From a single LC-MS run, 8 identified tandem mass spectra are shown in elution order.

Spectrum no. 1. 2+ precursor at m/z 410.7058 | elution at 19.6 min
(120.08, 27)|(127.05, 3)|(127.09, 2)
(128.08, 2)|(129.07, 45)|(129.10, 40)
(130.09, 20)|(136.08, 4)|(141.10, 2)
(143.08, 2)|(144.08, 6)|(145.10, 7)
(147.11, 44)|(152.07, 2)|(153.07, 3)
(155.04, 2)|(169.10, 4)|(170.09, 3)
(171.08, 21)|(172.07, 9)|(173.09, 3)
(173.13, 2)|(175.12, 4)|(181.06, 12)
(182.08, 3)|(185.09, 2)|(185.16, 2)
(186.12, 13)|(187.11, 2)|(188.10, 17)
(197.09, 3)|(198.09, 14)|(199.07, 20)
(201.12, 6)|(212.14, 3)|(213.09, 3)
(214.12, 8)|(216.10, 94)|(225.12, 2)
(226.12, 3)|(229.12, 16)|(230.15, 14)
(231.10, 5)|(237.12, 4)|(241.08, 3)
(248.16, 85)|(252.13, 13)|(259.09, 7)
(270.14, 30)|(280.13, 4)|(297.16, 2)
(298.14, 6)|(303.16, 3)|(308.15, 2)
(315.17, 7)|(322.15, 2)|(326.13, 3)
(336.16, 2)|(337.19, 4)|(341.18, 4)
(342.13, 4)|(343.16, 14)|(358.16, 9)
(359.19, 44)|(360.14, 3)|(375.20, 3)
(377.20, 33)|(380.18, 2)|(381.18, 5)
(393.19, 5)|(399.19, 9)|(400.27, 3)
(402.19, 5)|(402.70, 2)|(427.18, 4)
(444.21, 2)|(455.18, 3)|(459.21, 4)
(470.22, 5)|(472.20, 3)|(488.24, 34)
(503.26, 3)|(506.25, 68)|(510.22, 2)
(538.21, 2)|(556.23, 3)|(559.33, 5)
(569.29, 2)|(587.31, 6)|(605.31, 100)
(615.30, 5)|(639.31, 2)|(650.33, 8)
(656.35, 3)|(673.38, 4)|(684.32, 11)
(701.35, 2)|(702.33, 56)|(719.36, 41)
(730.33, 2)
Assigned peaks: 248.16 (y(2)), 506.25 (y(4)), 147.11 (y(1)), 359.19 (y(3)-H2O), 129.10 (y(1)-H2O), 488.24 (y(4)-H2O), 377.20 (y(3)), 130.09 (y(1)-NH3), 230.15 (y(2)-H2O), 186.12 (b(2)), 315.17 (b(3)), 298.14 (b(3)-NH3), 402.19 (precursor-NH3++), 169.10 (b(2)-NH3), 427.18 (b(4)-NH3), 342.13 (internal-EET-H2O), 556.23 (b(5)-NH3), 360.14 (internal-EET), 297.16 (b(3)-H2O), 444.21 (b(4))
First choice: KGEEETK
Estimated probability: 0.98

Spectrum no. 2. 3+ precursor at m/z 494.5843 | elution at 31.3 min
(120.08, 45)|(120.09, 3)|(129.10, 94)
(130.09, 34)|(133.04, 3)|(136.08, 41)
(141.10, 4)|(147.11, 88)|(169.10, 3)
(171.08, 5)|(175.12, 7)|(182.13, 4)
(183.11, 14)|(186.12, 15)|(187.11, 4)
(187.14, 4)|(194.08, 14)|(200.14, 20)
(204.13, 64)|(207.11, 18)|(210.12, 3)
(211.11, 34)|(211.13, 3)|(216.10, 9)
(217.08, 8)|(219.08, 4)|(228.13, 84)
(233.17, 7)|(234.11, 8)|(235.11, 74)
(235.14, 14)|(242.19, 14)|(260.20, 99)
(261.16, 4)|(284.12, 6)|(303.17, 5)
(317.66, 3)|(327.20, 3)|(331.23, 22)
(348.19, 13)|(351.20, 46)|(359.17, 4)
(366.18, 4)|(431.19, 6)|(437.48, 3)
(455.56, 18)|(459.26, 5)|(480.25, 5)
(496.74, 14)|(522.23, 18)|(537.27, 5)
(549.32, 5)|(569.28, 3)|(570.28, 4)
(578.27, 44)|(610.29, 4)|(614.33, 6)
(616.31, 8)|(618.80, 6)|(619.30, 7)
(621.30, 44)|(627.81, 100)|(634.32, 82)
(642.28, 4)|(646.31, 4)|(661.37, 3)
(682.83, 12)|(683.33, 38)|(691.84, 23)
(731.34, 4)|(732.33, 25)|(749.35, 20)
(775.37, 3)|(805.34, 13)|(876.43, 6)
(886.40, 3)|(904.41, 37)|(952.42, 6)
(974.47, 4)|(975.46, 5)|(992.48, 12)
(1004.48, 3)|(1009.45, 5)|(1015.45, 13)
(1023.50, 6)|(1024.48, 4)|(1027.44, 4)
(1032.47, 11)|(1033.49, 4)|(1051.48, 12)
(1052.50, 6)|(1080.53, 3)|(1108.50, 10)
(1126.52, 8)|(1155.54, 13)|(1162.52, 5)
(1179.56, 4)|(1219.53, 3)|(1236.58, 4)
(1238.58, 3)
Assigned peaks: 627.81 (y(11)++), 129.10 (y(1)-H2O), 147.11 (y(1)), 228.13 (b(2)), 634.32 (y(6)), 204.13 (y(2)), 351.20 (y(3)), 120.08 (imm(F)), 578.27 (y(10)++), 136.08 (imm(Y)), 683.33 (y(12)-NH3++), 211.11 (b(2)-NH3), 130.09 (y(1)-NH3), 691.84 (y(12)++), 200.14 (a(2)), 522.23 (internal-YSRD), 186.12 (y(2)-H2O), 496.74 (y(9)++), 1155.54 (y(10)), 682.83 (y(12)-H2O++), 992.48 (y(9)), 616.31 (y(6)-H2O), 619.30 (y(11)-NH3++), 284.12 (internal-PGE), 431.19 (internal-PGEF), 618.80 (y(11)-H2O++), 537.27 (y(5)), 480.25 (y(4)), 359.17 (internal-SRD), 187.11 (y(2)-NH3), 974.47 (y(9)-H2O), 569.28 (y(10)-H2O++), 327.20 (b(3)), 210.12 (b(2)-H2O), 317.66 (y(6)++)
First choice: VQVYSRDPGEFGK
Estimated probability: 0.99

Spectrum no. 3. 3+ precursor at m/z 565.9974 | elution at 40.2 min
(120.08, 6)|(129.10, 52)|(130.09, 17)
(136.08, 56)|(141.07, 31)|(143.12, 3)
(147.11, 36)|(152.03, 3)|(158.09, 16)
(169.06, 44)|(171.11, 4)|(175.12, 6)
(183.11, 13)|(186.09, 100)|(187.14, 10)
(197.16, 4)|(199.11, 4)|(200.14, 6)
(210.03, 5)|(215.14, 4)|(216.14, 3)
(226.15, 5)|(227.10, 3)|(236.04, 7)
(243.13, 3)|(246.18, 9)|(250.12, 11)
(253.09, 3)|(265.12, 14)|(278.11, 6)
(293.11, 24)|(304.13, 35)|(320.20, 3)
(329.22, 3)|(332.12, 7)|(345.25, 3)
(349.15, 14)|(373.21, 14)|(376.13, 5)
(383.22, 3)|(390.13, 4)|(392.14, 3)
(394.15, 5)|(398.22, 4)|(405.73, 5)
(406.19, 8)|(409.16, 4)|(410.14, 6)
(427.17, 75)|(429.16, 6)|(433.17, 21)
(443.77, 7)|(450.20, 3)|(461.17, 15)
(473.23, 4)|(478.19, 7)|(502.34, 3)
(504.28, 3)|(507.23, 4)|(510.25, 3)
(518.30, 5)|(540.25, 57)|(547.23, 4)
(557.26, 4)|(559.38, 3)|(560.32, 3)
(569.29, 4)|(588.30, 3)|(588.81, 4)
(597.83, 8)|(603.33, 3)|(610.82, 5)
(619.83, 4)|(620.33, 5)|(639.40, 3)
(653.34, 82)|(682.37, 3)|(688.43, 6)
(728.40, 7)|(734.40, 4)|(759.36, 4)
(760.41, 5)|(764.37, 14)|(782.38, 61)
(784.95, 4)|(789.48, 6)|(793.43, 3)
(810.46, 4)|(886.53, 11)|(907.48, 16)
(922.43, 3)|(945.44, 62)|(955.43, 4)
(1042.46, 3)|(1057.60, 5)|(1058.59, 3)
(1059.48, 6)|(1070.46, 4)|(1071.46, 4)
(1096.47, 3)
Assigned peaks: 129.10 (y(1)-H2O), 147.11 (y(1)), 130.09 (y(1)-NH3), 886.53 (y(8)), 246.18 (y(2)), 597.83 (y(11)++), 443.77 (y(8)++), 120.08 (imm(F)), 789.48 (y(7)), 688.43 (y(6)), 620.33 (b(11)++ iso1), 405.73 (b(7)++), 1057.60 (y(10)), 610.82 (b(11)-H2O++), 619.83 (b(11)++), 810.46 (b(7)), 559.38 (y(5)), 345.25 (y(3)), 560.32 (precursor-NH3+++), 639.40 (b(5)), 793.43 (b(7)-NH3), 502.34 (b(4)), 320.20 (b(5)++)
First choice: KLFLHGNPTETIVVK
Estimated probability: 0.90

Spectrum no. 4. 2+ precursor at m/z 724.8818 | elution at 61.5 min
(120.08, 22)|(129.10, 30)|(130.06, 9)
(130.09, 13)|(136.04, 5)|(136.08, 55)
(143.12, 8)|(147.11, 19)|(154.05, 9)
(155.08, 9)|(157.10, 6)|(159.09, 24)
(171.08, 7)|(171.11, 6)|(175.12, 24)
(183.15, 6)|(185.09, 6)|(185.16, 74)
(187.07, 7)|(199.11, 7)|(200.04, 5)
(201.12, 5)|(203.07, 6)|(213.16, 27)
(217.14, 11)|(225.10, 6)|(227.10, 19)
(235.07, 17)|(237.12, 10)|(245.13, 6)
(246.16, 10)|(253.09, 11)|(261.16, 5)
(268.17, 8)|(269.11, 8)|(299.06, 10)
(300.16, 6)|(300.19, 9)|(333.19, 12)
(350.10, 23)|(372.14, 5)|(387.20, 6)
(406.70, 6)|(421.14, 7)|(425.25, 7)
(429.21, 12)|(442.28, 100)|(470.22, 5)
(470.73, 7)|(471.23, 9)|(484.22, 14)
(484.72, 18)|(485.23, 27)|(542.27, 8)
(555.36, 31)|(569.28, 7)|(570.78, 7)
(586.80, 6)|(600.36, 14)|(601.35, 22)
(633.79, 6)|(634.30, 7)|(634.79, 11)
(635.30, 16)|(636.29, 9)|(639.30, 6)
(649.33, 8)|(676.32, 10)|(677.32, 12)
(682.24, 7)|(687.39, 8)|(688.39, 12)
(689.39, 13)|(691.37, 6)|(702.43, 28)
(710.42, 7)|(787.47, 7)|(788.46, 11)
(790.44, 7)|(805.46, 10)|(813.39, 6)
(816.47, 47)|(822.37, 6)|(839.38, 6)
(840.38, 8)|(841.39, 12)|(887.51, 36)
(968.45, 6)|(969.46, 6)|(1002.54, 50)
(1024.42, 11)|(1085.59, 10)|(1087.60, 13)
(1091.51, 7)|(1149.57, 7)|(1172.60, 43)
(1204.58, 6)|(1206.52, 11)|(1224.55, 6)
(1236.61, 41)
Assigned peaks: 442.28 (y(4)), 185.16 (a(2)), 1002.54 (y(9)), 816.47 (y(7)), 1172.60 (y(11)-CH4SO), 1236.61 (y(11)), 887.51 (y(8)), 555.36 (y(5)), 702.43 (y(6)), 213.16 (b(2)), 175.12 (y(1)), 350.10 (internal-SM[+15.9949]D), 120.08 (imm(F)), 246.16 (y(2)), 300.19 (b(3)), 268.17 (internal-PVA), 1149.57 (y(10)), 421.14 (internal-SM[+15.9949]DA), 425.25 (y(4)-NH3)
First choice: IVSM[+15.9949]DANFLPVAR
Estimated probability: 0.99

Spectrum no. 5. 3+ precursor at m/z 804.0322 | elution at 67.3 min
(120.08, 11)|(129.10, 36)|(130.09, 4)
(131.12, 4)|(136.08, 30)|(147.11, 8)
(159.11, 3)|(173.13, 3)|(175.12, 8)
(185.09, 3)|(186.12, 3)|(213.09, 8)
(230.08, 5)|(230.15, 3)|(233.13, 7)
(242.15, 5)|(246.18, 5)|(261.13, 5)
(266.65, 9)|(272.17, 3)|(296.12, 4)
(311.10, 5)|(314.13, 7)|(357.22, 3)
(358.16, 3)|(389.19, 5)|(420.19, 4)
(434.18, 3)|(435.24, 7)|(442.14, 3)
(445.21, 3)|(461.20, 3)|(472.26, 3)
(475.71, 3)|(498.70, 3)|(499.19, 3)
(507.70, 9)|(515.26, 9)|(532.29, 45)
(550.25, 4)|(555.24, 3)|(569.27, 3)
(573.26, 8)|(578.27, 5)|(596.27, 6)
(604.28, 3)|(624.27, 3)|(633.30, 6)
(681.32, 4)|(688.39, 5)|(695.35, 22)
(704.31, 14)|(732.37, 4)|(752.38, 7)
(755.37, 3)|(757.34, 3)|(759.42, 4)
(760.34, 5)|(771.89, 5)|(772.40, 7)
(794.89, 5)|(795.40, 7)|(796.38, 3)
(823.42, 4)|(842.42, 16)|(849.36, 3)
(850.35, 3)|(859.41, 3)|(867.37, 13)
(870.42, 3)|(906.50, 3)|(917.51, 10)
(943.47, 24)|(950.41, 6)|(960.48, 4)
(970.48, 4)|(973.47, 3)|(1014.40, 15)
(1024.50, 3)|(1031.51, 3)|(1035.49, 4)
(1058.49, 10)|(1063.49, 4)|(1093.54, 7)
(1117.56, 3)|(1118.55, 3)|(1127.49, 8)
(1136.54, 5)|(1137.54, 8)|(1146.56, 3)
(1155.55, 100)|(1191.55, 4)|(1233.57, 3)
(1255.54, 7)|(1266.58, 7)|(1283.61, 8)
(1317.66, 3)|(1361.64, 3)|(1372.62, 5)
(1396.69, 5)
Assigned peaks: 1155.55 (y(9)), 532.29 (y(4)), 136.08 (imm(Y)), 943.47 (y(7)), 695.35 (y(5)), 842.42 (y(6)), 1014.40 (b(9)), 704.31 (b(7)), 867.37 (b(8)), 120.08 (imm(F)), 1058.49 (y(8)), 507.70 (b(9)++), 266.65 (y(4)++), 515.26 (y(4)-NH3), 573.26 (b(6)), 1127.49 (b(10)), 175.12 (y(1)), 1137.54 (y(9)-H2O), 1283.61 (y(10)), 213.09 (internal-PD), 435.24 (y(3)), 1255.54 (b(11)), 1266.58 (y(10)-NH3), 314.13 (internal-PDT), 233.13 (internal-M[+15.9949]I-CO), 950.41 (b(9)-CH4SO), 633.30 (y(10)-H2O++), 242.15 (internal-IQ), 261.13 (internal-M[+15.9949]I), 578.27 (y(9)++), 1396.69 (y(11)), 389.19 (internal-M[+15.9949]IQ), 1063.49 (b(10)-CH4SO), 1191.55 (b(11)-CH4SO), 296.12 (internal-PDT-H2O), 186.12 (internal-GK), 555.24 (b(10)-H2O++), 185.09 (internal-PD-CO), 434.18 (b(8)++), 624.27 (internal-PDTFY), 849.36 (b(8)-H2O), 445.21 (b(5)), 498.70 (b(9)-H2O++)
First choice: GGKDSQMYM[+15.9949]IQPDTFYPPYR
Estimated probability: 0.99

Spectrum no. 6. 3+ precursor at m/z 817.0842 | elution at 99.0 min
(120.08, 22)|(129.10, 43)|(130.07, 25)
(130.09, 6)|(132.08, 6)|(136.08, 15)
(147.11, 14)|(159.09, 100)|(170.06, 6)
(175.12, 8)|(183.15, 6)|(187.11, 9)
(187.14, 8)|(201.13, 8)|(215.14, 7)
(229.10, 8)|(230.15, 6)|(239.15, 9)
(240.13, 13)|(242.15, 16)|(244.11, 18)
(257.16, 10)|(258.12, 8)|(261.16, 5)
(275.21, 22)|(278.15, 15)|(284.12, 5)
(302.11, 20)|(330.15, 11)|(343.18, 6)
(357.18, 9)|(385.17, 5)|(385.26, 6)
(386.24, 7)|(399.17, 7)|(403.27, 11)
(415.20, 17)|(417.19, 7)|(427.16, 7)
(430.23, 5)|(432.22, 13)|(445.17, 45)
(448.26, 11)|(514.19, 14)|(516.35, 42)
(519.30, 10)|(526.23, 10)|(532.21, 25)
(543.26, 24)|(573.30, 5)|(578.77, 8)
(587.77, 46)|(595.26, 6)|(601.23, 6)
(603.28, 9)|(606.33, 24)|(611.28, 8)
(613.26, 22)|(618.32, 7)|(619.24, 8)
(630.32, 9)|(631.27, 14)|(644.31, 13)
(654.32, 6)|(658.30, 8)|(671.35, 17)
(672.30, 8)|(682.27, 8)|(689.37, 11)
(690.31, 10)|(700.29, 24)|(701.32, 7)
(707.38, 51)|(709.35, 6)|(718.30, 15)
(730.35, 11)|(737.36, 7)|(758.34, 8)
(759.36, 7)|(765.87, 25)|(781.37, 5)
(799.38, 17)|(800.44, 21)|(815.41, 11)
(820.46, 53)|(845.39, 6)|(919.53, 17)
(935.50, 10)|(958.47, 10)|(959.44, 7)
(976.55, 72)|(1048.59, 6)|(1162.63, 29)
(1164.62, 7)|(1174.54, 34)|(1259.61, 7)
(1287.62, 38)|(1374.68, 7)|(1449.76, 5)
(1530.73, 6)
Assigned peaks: 159.09 (imm(W)), 976.55 (y(10)), 820.46 (y(8)), 707.38 (y(7)), 587.77 (b(10)++), 129.10 (y(1)-H2O), 1287.62 (b(11)), 1174.54 (b(10)), 1162.63 (y(11)), 765.87 (b(13)++), 606.33 (y(6)), 120.08 (imm(F)), 244.11 (internal-WG), 415.20 (internal-DIW), 919.53 (y(9)), 242.15 (internal-AGI), 278.15 (y(2)), 147.11 (y(1)), 644.31 (b(11)++), 689.37 (y(7)-H2O), 448.26 (y(4)), 519.30 (y(5)), 229.10 (b(4)-NH3++), 611.28 (b(5)), 201.13 (internal-SL), 578.77 (b(10)-H2O++), 187.14 (internal-LT-CO), 737.36 (b(12)++), 215.14 (internal-LT), 130.09 (y(1)-NH3), 1530.73 (b(13)), 573.30 (y(11)-NH3++)
First choice: SKEEHFSLTDIWGVLTSAGIMK
Estimated probability: 0.99

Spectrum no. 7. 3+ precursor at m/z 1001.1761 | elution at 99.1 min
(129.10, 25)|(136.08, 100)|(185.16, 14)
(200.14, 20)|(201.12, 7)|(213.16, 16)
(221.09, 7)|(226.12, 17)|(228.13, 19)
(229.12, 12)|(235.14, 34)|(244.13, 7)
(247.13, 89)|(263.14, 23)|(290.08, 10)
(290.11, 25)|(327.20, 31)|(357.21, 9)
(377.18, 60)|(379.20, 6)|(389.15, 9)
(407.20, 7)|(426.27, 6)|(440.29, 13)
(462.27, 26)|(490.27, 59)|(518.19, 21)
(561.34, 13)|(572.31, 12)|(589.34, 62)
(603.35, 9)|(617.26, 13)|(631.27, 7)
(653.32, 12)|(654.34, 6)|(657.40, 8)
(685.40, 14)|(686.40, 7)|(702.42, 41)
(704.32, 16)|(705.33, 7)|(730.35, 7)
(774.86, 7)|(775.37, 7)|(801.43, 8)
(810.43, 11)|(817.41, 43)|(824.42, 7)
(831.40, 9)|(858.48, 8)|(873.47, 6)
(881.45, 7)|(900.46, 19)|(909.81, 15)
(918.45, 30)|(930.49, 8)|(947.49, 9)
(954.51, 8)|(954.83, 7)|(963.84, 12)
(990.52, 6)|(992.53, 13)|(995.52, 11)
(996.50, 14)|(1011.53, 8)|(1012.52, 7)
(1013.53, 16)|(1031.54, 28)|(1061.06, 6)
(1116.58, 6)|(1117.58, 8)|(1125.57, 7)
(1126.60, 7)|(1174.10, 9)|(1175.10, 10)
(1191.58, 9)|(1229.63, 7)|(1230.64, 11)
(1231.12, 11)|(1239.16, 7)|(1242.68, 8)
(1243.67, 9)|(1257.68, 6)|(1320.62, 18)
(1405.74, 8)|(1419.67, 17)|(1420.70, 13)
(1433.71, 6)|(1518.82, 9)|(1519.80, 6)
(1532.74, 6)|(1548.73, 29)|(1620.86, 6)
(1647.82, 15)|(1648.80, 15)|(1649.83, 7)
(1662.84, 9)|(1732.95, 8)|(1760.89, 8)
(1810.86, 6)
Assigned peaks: 136.08 (imm(Y)), 247.13 (y(2)), 589.34 (b(5)), 377.18 (b(3)), 490.27 (b(4)), 702.42 (b(6)), 235.14 (a(2)), 327.20 (internal-VNI), 462.27 (a(4)), 263.14 (b(2)), 518.19 (internal-C[+57.0215]EVE), 226.12 (internal-GSV-H2O), 685.40 (b(6)-NH3), 440.29 (internal-NIVI), 561.34 (a(5)), 653.32 (y(6)), 229.12 (y(2)-H2O), 572.31 (b(5)-NH3), 810.43 (b(14)++), 1175.10 (b(20)++), 357.21 (internal-GSVL), 389.15 (internal-C[+57.0215]EV), 1518.82 (b(13)), 1243.67 (b(11) iso1), 1732.95 (b(15)), 858.48 (b(15)-NH3++), 1011.53 (b(17)++), 1242.68 (b(11)), 1405.74 (b(12)), 801.43 (b(14)-H2O++), 1125.57 (b(19)++), 244.13 (internal-GSV), 426.27 (internal-VNIV), 1061.06 (b(18)++), 1116.58 (b(19)-H2O++)
First choice: YVNIVIPGKEEYLTLC[+57.0215]EVEVYGSVLD
Estimated probability: 0.99

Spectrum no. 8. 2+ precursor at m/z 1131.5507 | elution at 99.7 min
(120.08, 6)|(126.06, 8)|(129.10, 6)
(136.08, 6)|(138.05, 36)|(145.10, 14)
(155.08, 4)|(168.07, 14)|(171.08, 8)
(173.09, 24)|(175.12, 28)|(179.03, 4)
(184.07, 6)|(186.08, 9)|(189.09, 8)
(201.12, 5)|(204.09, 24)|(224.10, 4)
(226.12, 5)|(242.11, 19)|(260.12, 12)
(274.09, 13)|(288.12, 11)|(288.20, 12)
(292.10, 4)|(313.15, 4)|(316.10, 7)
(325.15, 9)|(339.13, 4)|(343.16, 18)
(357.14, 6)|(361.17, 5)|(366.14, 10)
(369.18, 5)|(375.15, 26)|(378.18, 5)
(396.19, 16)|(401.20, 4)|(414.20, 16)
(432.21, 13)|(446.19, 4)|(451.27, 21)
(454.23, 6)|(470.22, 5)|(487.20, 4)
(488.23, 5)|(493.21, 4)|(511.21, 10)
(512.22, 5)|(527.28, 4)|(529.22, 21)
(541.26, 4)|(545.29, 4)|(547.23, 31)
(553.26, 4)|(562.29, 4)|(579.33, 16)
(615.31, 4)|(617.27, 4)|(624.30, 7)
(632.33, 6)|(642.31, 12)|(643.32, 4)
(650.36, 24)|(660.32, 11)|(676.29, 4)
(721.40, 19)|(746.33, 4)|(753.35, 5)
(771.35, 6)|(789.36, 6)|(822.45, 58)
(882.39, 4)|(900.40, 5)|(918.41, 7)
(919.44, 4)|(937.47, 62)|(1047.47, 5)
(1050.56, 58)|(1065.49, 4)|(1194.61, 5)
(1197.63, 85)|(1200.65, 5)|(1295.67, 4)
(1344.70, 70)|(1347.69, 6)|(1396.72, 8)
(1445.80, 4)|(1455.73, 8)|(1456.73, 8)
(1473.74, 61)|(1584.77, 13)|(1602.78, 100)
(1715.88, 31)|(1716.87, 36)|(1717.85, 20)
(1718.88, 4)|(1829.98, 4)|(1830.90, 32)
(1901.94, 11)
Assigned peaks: 1602.78 (y(13)), 1197.63 (y(10)), 1344.70 (y(11)), 937.47 (y(8)), 1473.74 (y(12)), 1050.56 (y(9)), 822.45 (y(7)), 1830.90 (y(15)), 547.23 (b(6)), 175.12 (y(1)), 375.15 (internal-STAD), 650.36 (y(5)), 173.09 (b(2)), 529.22 (b(6)-H2O), 451.27 (y(3)), 242.11 (b(3)-H2O), 721.40 (y(6)), 343.16 (b(4)-H2O), 414.20 (b(5)-H2O), 579.33 (y(4)), 145.10 (a(2)), 432.21 (b(5)), 1584.77 (y(13)-H2O), 642.31 (b(7)-H2O), 260.12 (b(3)), 288.20 (y(2)), 660.32 (b(7)), 1901.94 (y(16)), 288.12 (internal-TAD), 1456.73 (y(12)-H2O iso1), 171.08 (internal-ST-H2O), 189.09 (internal-ST), 1455.73 (y(12)-H2O), 918.41 (b(9)), 771.35 (b(8)-H2O), 789.36 (b(8)), 120.08 (imm(F)), 632.33 (a(7)), 136.08 (imm(Y)), 1047.47 (b(10)-H2O), 900.40 (b(9)-H2O), 361.17 (b(4)), 155.08 (b(2)-H2O), 562.29 (y(4)-NH3), 401.20 (internal-TADI), 487.20 (internal-DIEE)
First choice: TASTADIEEFFLDTAAQYIR
Estimated probability: 0.99

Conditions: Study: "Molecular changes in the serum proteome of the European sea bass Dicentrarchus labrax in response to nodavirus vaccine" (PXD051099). The biological source of the sample is Dicentrarchus labrax. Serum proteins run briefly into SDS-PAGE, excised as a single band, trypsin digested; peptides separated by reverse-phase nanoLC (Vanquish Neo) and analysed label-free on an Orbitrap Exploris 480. Digestion: trypsin. The spectra were recorded on Orbitrap Exploris 480.